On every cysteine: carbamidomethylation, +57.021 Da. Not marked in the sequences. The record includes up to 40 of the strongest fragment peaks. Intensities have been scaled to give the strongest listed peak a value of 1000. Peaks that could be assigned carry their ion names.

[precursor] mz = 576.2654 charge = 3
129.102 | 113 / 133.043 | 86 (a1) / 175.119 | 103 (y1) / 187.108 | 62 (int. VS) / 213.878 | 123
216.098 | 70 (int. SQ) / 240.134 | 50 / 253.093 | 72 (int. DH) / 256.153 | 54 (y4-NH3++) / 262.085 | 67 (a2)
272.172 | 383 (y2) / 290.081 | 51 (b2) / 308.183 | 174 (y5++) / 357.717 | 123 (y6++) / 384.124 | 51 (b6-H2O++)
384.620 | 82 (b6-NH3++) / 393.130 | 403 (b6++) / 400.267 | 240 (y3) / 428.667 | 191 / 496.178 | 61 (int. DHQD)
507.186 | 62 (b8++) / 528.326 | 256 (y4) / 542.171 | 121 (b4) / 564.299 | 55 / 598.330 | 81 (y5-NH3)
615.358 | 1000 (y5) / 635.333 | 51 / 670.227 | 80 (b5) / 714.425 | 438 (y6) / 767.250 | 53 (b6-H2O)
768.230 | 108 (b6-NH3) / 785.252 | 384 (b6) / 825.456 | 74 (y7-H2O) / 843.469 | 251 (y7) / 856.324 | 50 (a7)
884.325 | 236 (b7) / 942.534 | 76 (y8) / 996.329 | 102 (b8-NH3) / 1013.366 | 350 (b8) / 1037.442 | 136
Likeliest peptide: CEDHQDVEVSQKPR
Conf.: 99%
Molecular formula: C69H111N23O27S
Explained intensity: 89%
Backbone bonds with an ion: 11 of 13
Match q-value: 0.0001
Source protein: LBH domain containing 1 (Lbhd1, A0A087WPA0)
Location: 43-56
Protein's organism: Mus musculus
Neutral mass: 1725.774 Da
Order not shown by the fragments: C1-E2, D3-H4

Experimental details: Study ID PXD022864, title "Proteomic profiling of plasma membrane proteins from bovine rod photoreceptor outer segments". Species listed for the study: Bos taurus and Mus musculus. Experimental condition: material: retina serial section; section number: 3. Protein digestion was performed with trypsin. Fragmentation: HCD; instrument: Q Exactive HF.